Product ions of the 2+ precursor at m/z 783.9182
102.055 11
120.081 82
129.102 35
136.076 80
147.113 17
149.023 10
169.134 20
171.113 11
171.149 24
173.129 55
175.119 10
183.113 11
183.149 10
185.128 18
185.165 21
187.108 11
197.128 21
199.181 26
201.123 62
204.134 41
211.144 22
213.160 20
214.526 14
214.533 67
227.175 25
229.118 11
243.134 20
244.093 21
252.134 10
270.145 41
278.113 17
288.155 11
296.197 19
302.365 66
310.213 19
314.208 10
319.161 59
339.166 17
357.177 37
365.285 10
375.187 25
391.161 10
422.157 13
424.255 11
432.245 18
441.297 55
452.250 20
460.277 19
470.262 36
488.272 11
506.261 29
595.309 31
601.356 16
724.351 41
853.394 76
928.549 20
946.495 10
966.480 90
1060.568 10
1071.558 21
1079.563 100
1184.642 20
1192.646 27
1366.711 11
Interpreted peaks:
| m/z | ion |
|---|---|
| 147.113 | y1+ |
| 204.134 | y2+ |
| 319.161 | y3+ |
| 432.245 | y4+ |
| 595.309 | y5+ |
| 724.351 | y6+ |
| 853.394 | y7+ |
| 966.480 | y8+ |
| 1079.563 | y9+ |
| 1192.646 | y10+ |
| 1366.711 | y12+ |
| 201.123 | b2+ |
| 288.155 | b3+ |
| 375.187 | b4+ |
| 488.272 | b5+ |
| 601.356 | b6+ |
| 129.102 | y1-H2O+ |
| 187.108 | y2-NH3+ |
| 183.113 | b2-H2O+ |
| 270.145 | b3-H2O+ |
| 357.177 | b4-H2O+ |
| 470.262 | b5-H2O+ |
| 173.129 | a2+ |
| 460.277 | a5+ |
| 199.181 | internal LL-CO |
| 227.175 | internal LL |
| 229.118 | internal ID |
| 243.134 | internal LE |
| 296.197 | internal SLL-H2O |
| 314.208 | internal SLL |
| 422.157 | internal EEY |
| 102.055 | Imm-E |
| 136.076 | Imm-Y |
ID: LSSSLLLEEYIDGK
Conf.: very strong, 99%
Alternative assignments: n/a
Mods: none
Monoisotopic mass: 1565.8189 Da
Explained intensity: 60%
Cleavages seen: 12 of 13
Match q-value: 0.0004
Measured neutral mass: 1565.822 Da
Order not fixed by the main ion series: L1-S2

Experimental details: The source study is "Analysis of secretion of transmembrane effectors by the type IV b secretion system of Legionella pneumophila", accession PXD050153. The sample material stems from Legionella pneumophila. Protein cleavage by trypsin. Fragmentation: HCD; instrument: Q Exactive.